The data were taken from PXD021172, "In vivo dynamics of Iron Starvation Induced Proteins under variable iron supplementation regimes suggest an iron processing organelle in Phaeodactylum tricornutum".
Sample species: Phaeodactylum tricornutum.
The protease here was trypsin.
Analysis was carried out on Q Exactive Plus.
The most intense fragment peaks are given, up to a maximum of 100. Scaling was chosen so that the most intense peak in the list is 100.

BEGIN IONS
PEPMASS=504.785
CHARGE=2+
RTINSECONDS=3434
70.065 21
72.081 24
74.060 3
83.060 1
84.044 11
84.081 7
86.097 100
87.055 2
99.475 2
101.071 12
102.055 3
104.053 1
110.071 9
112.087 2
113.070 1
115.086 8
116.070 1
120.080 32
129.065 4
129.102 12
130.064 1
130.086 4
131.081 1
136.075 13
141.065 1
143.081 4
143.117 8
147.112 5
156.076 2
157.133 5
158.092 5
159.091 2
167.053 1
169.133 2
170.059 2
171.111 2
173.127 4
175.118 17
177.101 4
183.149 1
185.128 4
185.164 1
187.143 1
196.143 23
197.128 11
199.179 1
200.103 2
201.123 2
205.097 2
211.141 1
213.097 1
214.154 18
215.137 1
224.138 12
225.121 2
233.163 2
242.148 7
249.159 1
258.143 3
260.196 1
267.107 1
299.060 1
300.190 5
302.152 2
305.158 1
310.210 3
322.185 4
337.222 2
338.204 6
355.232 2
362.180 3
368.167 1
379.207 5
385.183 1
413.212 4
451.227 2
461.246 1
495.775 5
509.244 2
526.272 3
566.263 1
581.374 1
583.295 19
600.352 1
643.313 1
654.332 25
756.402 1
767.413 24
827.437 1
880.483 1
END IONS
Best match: QLLAGFGFR
Probability: 99%
Matched intensity: 60%
From protein: Uncharacterized protein (PTTT1_LOCUS48103, A0A8J9SI34)
Location: 140-148
Taxon: Phaeodactylum tricornutum
Neutral mass: 1007.555 Da
Order not fixed by the main ion series: Q1-L2
Explained peaks: Imm-L/I = 86.097, Imm-F = 120.080, y6 = 654.332, y7 = 767.413, y5 = 583.295, a2 = 214.154, y1 = 175.118, a1 = 101.071, b2-H2O = 224.138, Imm-Q-NH3 = 84.044, b2 = 242.148, b3-NH3 = 338.204, parent-H2O++ = 495.775, y1-NH3 = 158.092, int LA-CO = 157.133, y3 = 379.207, y2 = 322.185, int LA = 185.128, int GF-CO = 177.101, int AG = 129.065, y3-NH3 = 362.180, y4 = 526.272, int GF = 205.097, b3-H2O = 337.222, b2-NH3 = 225.121, Imm-R-NH3 = 112.087, b3 = 355.232, y4-NH3 = 509.244, y5-NH3 = 566.263, y2-NH3 = 305.158